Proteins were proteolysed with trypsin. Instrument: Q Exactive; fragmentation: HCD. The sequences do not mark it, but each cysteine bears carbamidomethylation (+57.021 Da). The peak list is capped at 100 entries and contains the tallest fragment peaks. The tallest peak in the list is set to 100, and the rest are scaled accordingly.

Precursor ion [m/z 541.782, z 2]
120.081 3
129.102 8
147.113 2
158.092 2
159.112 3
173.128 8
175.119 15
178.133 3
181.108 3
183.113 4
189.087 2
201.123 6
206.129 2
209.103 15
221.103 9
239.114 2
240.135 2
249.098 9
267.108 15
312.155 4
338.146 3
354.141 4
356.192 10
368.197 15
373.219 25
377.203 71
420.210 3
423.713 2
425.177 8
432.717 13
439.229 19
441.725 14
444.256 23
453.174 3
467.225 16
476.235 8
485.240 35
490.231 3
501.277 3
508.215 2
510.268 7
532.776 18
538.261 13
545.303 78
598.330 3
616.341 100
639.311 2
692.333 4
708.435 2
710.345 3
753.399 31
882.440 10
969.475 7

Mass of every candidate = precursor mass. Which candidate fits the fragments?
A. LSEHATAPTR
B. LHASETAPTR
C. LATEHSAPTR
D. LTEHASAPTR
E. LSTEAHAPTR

LSEHATAPTR, choice A. Matches (b and y ions) = 16 for A, 9 for B, 7 for C, 7 for D and 10 for E.

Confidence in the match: almost certain, 99%
Matched peaks:
616.341: y(6)
545.303: y(5)
377.203: y(7)++
485.240: y(9)++
753.399: y(7)
373.219: y(3)
444.256: y(4)
439.229: a(4)
532.776: prec-H2O++
467.225: b(4)
209.103: internal-HA
267.108: internal-EH
175.119: y(1)
368.197: y(7)-H2O++
441.725: y(8)++
538.261: b(5)
432.717: y(8)-H2O++
882.440: y(8)
356.192: y(3)-NH3
249.098: internal-EH-H2O
173.128: a(2)
476.235: y(9)-H2O++
425.177: internal-SEHA
510.268: a(5)
969.475: y(9)
201.123: b(2)
312.155: b(3)-H2O
183.113: b(2)-H2O
692.333: b(7)-H2O
354.141: internal-SEH
338.146: internal-EHA
598.330: y(6)-H2O
710.345: b(7)
181.108: internal-HA-CO
639.311: b(6)
239.114: internal-EH-CO
158.092: y(1)-NH3